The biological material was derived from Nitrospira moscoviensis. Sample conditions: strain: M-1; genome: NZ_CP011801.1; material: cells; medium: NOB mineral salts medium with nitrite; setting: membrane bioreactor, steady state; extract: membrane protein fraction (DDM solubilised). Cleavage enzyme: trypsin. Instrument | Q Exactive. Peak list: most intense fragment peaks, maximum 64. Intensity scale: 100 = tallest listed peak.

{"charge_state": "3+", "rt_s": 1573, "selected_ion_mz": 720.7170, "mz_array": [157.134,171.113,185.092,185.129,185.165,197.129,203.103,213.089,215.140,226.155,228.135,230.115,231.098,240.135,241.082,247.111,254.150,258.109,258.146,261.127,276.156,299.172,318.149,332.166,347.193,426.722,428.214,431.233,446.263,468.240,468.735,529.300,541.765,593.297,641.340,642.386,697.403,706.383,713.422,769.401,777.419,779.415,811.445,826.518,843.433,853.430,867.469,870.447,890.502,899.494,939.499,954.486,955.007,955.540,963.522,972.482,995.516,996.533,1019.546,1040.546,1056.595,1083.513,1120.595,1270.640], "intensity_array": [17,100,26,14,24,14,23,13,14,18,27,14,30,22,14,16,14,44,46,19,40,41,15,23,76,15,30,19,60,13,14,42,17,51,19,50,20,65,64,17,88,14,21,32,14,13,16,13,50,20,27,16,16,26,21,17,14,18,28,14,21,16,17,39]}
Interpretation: AVQEIRNQTTELALM[Oxidation]VAEK (secure, 99%)
PTMs: oxidation on M15; Elemental formula: C91H158N26O32S; Theoretical neutral mass: 2159.1256 Da; Observed mass: 2159.129 Da
Fragment assignments:
b(2) 171.113
y(7) 777.419
y(3) 347.193
y(6) 706.383
y(7)-CH4SO 713.422
y(4) 446.263
y(5) 593.297
y(8) 890.502
y(6)-CH4SO 642.386
y(2)-H2O 258.146
int QE 258.109
y(5)-CH4SO 529.300
b(3) 299.172
y(2) 276.156
b(11) 1270.640
int TE 231.098
b(4) 428.214
y(9) 1019.546
int VQ 228.135
b(8) 939.499
int TT-H2O 185.092
int ALM[Oxidation] 332.166
int TT 203.103
y(17)-CH4SO^2+ 963.522
y(10)-CH4SO 1056.595
b(7) 811.445
b(6) 697.403
int LM[Oxidation] 261.127
int ALM[Oxidation]V 431.233
y(10) 1120.595
int LA-CO 157.134
int M[Oxidation]V 247.111
int M[Oxidation]VA 318.149
int LA 185.129
b(9) 1040.546
y(17)^2+ 995.516
int QT 230.115
int TE-H2O 213.089